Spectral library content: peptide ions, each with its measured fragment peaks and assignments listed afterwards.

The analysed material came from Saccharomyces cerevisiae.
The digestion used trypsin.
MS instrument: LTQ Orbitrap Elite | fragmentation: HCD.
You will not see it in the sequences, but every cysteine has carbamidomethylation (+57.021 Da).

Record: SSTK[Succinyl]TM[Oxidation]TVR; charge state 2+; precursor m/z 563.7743
129.065	19	?
131.463	9	?
147.076	17	a2
148.248	9	?
158.371	8	?
175.071	13	b2
175.118	11	y1
177.141	9	?
177.538	8	?
181.175	9	?
184.097	20	?
197.023	8	?
204.651	8	?
205.308	10	?
209.598	8	?
231.162	10	?
241.105	9	?
268.333	9	?
279.345	9	?
306.743	9	?
307.163	9	?
310.305	11	?
330.168	16	int. TK[Succinyl]
339.792	9	?
340.353	9	?
343.920	9	?
358.502	14	?
375.234	12	y3
385.887	9	?
426.217	16	y6^2+
463.149	16	?
467.737	62	y7-H2O^2+
475.008	11	?
476.740	67	y7^2+
486.223	15	b4-H2O
502.245	10	?
511.623	11	?
513.770	21	?
522.267	23	y4
523.263	16	?
545.761	36	?
554.770	25	parent-H2O^2+
623.321	100	y5
625.849	11	?
751.254	10	?
851.419	49	y6
870.356	10	?
875.954	14	?
952.490	24	y7
958.455	11	?
962.450	14	?
Confidence: probable